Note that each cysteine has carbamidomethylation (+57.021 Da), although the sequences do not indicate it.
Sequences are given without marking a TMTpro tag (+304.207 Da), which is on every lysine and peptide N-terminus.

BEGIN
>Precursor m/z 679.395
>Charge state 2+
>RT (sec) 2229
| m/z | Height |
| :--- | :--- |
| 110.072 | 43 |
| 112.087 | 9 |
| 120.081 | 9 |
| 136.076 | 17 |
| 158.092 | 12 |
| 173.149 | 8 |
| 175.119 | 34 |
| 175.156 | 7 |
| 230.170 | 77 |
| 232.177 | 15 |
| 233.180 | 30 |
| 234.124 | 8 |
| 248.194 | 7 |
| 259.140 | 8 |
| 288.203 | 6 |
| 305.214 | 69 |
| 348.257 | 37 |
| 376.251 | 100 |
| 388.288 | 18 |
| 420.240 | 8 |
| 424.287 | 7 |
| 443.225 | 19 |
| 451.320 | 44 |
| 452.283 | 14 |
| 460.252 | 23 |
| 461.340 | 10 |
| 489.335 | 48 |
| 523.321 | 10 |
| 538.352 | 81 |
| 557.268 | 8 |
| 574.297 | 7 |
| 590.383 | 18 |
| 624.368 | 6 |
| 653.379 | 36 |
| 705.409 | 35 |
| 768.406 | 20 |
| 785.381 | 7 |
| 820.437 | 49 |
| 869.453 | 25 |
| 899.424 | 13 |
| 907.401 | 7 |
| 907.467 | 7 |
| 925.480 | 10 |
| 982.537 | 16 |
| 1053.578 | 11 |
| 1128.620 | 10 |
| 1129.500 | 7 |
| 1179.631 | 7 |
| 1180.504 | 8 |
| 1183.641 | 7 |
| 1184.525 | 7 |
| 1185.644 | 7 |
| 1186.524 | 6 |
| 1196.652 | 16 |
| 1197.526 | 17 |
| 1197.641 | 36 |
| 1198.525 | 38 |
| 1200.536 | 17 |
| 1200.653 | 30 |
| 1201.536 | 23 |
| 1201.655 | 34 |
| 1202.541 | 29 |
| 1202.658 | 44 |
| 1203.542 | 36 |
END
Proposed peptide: AITDDSK
Probability correct: 65%
Also possible: IATDDSK 10%; anything else 25%
Measured neutral mass: 1356.775 Da
Ions assigned, taking the likeliest candidate: 376.251 (b1), 538.352 (y2), 305.214 (whole tag), 820.437 (b5), 489.335 (b2), 451.320 (y1), 348.257 (a1), 653.379 (y3), 705.409 (b4), 869.453 (y5), 768.406 (y4), 590.383 (b3), 982.537 (y6), 461.340 (a2), 907.467 (b6)

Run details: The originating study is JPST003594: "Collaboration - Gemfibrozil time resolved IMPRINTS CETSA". Organism of origin: Homo sapiens. The sample: strain: PC3; fraction: 8. Proteins were subjected to digestion with trypsin. Acquisition details: instrument Q Exactive, fragmentation HCD.